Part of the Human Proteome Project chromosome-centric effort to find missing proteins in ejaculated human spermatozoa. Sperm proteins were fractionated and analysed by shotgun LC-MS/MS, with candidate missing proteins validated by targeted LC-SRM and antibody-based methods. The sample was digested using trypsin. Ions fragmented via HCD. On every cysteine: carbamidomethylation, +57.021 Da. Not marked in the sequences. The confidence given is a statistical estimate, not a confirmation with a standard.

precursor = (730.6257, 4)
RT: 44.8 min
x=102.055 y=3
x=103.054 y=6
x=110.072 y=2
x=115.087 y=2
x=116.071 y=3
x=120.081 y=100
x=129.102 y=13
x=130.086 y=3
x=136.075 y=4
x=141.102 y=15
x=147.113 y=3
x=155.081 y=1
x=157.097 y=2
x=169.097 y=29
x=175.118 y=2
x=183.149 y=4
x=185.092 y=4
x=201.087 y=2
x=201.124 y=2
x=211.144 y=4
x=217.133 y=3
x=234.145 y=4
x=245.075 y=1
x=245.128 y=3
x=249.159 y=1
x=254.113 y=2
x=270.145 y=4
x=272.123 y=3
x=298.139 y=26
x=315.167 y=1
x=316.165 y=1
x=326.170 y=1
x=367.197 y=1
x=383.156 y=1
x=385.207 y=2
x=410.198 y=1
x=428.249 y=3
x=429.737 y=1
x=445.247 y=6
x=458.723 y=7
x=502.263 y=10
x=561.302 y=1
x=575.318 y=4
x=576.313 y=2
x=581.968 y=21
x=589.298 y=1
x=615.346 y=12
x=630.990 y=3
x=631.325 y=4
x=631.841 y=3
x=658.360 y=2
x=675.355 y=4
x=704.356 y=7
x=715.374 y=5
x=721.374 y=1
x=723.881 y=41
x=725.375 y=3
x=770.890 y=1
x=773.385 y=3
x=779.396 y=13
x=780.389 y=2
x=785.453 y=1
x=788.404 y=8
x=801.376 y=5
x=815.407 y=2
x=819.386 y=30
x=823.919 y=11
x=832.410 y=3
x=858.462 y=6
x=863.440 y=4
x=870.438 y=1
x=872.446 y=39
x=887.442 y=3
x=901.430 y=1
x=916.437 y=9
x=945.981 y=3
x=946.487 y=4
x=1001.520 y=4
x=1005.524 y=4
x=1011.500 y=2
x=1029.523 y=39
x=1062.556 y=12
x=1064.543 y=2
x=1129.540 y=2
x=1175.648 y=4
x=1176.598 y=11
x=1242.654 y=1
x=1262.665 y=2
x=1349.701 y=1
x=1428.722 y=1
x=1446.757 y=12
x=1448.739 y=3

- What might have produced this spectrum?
  KGELFEDPLFPAEPSSLGFKDLGPNSK (firm)

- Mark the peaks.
  120.081 imm. F | 723.881 y14^2 | 872.446 y17^2 | 1029.523 b9 | 819.386 b7 | 169.097 b2-NH3 | 298.139 b3-NH3 | 581.968 y17^3 | 129.102 y1-H2O | 779.396 y15-H2O^2 | 1446.757 y14 | 615.346 y6 | 1062.556 y10 | 1176.598 b10 | 823.919 y16^2 | 502.263 y5 | 916.437 b8 | 788.404 y15^2 | 458.723 b8^2 | 704.356 b6 | 858.462 y8 | 801.376 b7-H2O | 715.374 y14-NH3^2 | 631.325 y18^3 13C | 575.318 b5 | 675.355 y13^2 | 183.149 internal PL-CO | 863.440 y17-H2O^2 | 946.487 y18^2 13C | 234.145 y2 | 185.092 internal PS | 211.144 internal PL | 1175.648 y11 | 631.841 y12^2 | 147.113 y1 | 630.990 y18^3 | 245.128 internal FP | 945.981 y18^2 | 428.249 b4 | 102.055 imm. E | 217.133 internal FP-CO | 272.123 internal PSS | 130.086 y1-NH3 | 254.113 internal PSS-H2O | 157.097 internal PS-CO | 1262.665 y12 | 201.124 internal SL | 815.407 y16-NH3^2 | 201.087 internal AE | 385.207 internal PSSL | 316.165 internal FPA | 589.298 internal PSSLGF | 245.075 internal ED | 326.170 internal DPL | 429.737 y8^2 | 155.081 internal GP | 1349.701 y13 | 410.198 b7^2 | 315.167 b3

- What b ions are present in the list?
  b3, b4, b5, b6, b7, b8, b9 and b10.

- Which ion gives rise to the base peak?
  The m/z 120.081 peak is imm. F, meaning the immonium ion of phenylalanine.